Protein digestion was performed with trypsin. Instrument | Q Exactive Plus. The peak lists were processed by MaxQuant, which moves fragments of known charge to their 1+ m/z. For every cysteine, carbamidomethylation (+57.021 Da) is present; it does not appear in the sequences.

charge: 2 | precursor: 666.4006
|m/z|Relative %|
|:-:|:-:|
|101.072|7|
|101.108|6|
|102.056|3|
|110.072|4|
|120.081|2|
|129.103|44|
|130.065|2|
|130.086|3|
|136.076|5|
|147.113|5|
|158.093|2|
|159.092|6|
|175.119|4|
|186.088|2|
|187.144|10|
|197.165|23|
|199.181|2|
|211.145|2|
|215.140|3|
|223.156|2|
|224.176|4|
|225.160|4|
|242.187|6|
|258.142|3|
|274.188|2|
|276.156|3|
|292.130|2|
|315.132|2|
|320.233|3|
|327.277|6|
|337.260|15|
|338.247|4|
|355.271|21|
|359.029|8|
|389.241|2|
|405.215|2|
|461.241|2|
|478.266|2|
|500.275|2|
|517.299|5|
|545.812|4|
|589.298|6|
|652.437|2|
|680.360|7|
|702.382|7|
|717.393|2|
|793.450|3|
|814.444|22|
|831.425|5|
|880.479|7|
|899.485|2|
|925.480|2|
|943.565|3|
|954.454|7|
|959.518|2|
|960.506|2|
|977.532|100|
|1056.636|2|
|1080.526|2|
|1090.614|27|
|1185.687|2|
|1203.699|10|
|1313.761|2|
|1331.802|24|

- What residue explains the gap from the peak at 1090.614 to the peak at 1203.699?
  Delta = 113.085; match: leucine or isoleucine (L/I) (residue mass 113.084).

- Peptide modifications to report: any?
  The answer is no.

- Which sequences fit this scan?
  KLLPSLYQLEK, 0.99

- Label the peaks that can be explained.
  {"147.113": "y1 +K", "276.156": "y2 +E", "389.241": "y3 +L", "517.299": "y4 +Q", "680.360": "y5 +Y", "793.450": "y6 +L", "880.479": "y7 +S", "977.532": "y8 +P", "1090.614": "y9 +L", "545.812": "y9 2+", "1203.699": "y10 +L", "242.187": "b2 +KL", "355.271": "b3 +L", "652.437": "b6 +PSL", "943.565": "b8 +YQ", "1185.687": "b10 +LE", "129.103": "y1-H2O", "130.086": "y1-NH3", "258.142": "y2-H2O", "500.275": "y4-NH3", "959.518": "y8-H2O", "960.506": "y8-NH3", "224.176": "b2-H2O", "225.160": "b2-NH3", "337.260": "b3-H2O", "338.247": "b3-NH3", "101.108": "a1", "327.277": "a3", "1331.802": "precursor", "211.145": "LP internal", "292.130": "YQ internal", "405.215": "LYQ internal", "461.241": "PSLY internal", "589.298": "PSLYQ internal", "702.382": "PSLYQL internal", "101.072": "imm. Q", "102.056": "imm. E", "136.076": "imm. Y"}

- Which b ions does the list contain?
  b2, b3, b6, b8 and b10.

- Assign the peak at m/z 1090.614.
  The peak at m/z 1090.614 belongs to y9, i.e. the last 9 residues (LPSLYQLEK), charge 1+.